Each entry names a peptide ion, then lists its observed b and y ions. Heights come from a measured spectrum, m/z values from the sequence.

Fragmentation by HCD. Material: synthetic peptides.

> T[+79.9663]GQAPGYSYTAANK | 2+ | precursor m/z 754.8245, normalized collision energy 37
1) 147.113|13 "y1"
2) 239.043|3 "b2"
3) 261.156|28 "y2"
4) 332.193|18 "y3"
5) 367.101|57 "b3"
6) 403.230|22 "y4"
7) 438.138|3 "b4"
8) 504.278|26 "y5"
9) 536.259|20 "y10++"
10) 571.777|3 "y11++"
11) 667.341|16 "y6"
12) 754.373|31 "y7"
13) 917.436|11 "y8"
14) 974.458|23 "y9"
15) 1071.510|100 "y10"
16) 1142.548|29 "y11"
17) 1327.628|2 "y13"

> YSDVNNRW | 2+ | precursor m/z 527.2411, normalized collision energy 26
1) 205.097|7 "y1"
2) 251.103|38 "b2"
3) 361.198|4 "y2"
4) 366.130|30 "b3"
5) 402.193|2 "y6++"
6) 425.196|2 "b7++"
7) 445.709|3 "y7++"
8) 465.198|6 "b4"
9) 475.241|13 "y3"
10) 579.241|2 "b5"
11) 589.284|67 "y4"
12) 688.353|31 "y5"
13) 803.379|100 "y6"
14) 849.385|6 "b7"
15) 890.411|71 "y7"

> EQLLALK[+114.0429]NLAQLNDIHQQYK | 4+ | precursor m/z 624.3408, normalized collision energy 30
1) 147.113|28 "y1"
2) 258.108|39 "b2"
3) 310.176|11 "y2"
4) 352.180|8 "y5++"
5) 371.193|16 "b3"
6) 408.722|18 "y6++"
7) 438.235|4 "y3"
8) 484.277|4 "b4"
9) 523.257|17 "y8++"
10) 555.314|5 "b5"
11) 566.293|17 "y4"
12) 579.799|36 "y9++"
13) 609.655|30 "y14+++"
14) 643.828|30 "y10++"
15) 647.350|36 "y15+++"
16) 671.029|43 "y16+++"
17) 679.347|100 "y11++"
18) 703.352|41 "y5"
19) 708.724|32 "y17+++"
20) 735.889|32 "y12++"
21) 746.418|7 "y18+++"
22) 792.910|49 "y13++"
23) 816.436|16 "y6"
24) 913.979|25 "y14++"
25) 970.521|13 "y15++"
26) 1006.040|12 "y16++"
27) 1045.506|31 "y8"
28) 1158.590|18 "y9"

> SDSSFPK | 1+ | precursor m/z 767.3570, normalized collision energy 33
1) 147.113|9 "y1"
2) 203.066|9 "b2"
3) 244.166|100 "y2"
4) 290.098|5 "b3"
5) 377.130|6 "b4"
6) 391.234|13 "y3"
7) 478.266|2 "y4"
8) 524.199|2 "b5"
9) 565.298|13 "y5"

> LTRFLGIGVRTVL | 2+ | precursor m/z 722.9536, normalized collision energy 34
1) 132.102|6 "y1"
2) 215.139|10 "b2"
3) 231.170|3 "y2"
4) 371.240|14 "b3"
5) 488.319|3 "y4"
6) 518.309|3 "b4"
7) 557.348|20 "b10++"
8) 587.388|3 "y5"
9) 607.872|12 "b11++"
10) 615.888|7 "y11++"
11) 631.393|5 "b5"
12) 644.409|20 "y6"
13) 657.406|14 "b12++"
14) 666.411|100 "y12++"
15) 688.414|4 "b6"
16) 757.493|4 "y7"
17) 801.498|11 "b7"
18) 814.515|28 "y8"
19) 858.520|11 "b8"
20) 927.599|14 "y9"
21) 957.588|6 "b9"
22) 1074.667|23 "y10"
23) 1214.737|3 "b11"

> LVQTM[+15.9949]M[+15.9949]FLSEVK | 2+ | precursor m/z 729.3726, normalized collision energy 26
1) 147.113|26 "y1"
2) 213.160|44 "b2"
3) 246.181|31 "y2"
4) 341.218|32 "b3"
5) 375.224|12 "y3"
6) 442.266|7 "b4"
7) 462.256|53 "y4"
8) 508.743|6 "y8++"
9) 559.267|9 "y9++"
10) 575.340|20 "y5"
11) 589.301|4 "b5"
12) 623.296|100 "y10++"
13) 672.831|23 "y11++"
14) 722.408|17 "y6"
15) 736.337|2 "b6"
16) 869.444|20 "y7"
17) 883.405|5 "b7"
18) 996.489|7 "b8"
19) 1016.479|21 "y8"
20) 1083.521|2 "b9"
21) 1117.527|58 "y9"
22) 1212.564|4 "b10"
23) 1245.585|41 "y10"
24) 1311.632|2 "b11"
25) 1344.654|1 "y11"

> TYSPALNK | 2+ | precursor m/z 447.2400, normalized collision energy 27
1) 147.113|1 "y1"
2) 261.156|8 "y2"
3) 265.118|33 "b2"
4) 271.668|6 "y5++"
5) 315.184|4 "y6++"
6) 352.150|7 "b3"
7) 374.240|6 "y3"
8) 445.277|5 "y4"
9) 542.330|38 "y5"
10) 629.362|100 "y6"
11) 792.425|6 "y7"

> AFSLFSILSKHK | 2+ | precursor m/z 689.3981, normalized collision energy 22
1) 147.113|43 "y1"
2) 219.113|25 "b2"
3) 284.172|81 "y2"
4) 306.145|38 "b3"
5) 412.267|15 "y3"
6) 419.229|19 "b4"
7) 480.287|13 "y8++"
8) 499.299|43 "y4"
9) 536.829|29 "y9++"
10) 566.297|8 "b5"
11) 580.345|99 "y10++"
12) 612.383|37 "y5"
13) 616.345|42 "b11++"
14) 653.329|16 "b6"
15) 653.880|10 "y11++"
16) 725.467|22 "y6"
17) 766.413|12 "b7"
18) 812.499|78 "y7"
19) 879.497|12 "b8"
20) 959.567|100 "y8"
21) 1072.651|12 "y9"
22) 1094.625|17 "b10"
23) 1159.683|25 "y10"

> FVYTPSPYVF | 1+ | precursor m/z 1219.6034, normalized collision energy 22
1) 247.144|1 "b2"
2) 410.207|2 "b3"
3) 511.255|9 "b4"
4) 525.271|20 "y4"
5) 608.308|2 "b5"
6) 695.340|14 "b6"
7) 709.356|100 "y6"
8) 792.393|1 "b7"
9) 810.403|19 "y7"
10) 955.456|13 "b8"
11) 973.467|12 "y8"
12) 1054.524|36 "b9"

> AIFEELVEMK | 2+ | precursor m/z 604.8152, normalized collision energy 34
1) 147.113|19 "y1"
2) 185.128|58 "b2"
3) 278.153|31 "y2"
4) 332.197|7 "b3"
5) 407.196|29 "y3"
6) 506.264|30 "y4"
7) 512.755|3 "y8++"
8) 590.282|2 "b5"
9) 619.348|28 "y5"
10) 748.391|66 "y6"
11) 877.434|57 "y7"
12) 1024.502|100 "y8"

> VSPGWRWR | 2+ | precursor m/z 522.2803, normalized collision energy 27
1) 175.119|12 "y1"
2) 187.108|12 "b2"
3) 341.182|3 "b4"
4) 361.198|5 "y2"
5) 429.230|100 "y6++"
6) 472.746|33 "y7++"
7) 517.299|2 "y3"
8) 683.362|5 "b6"
9) 760.400|2 "y5"
10) 857.453|9 "y6"
11) 869.442|6 "b7"
12) 944.485|1 "y7"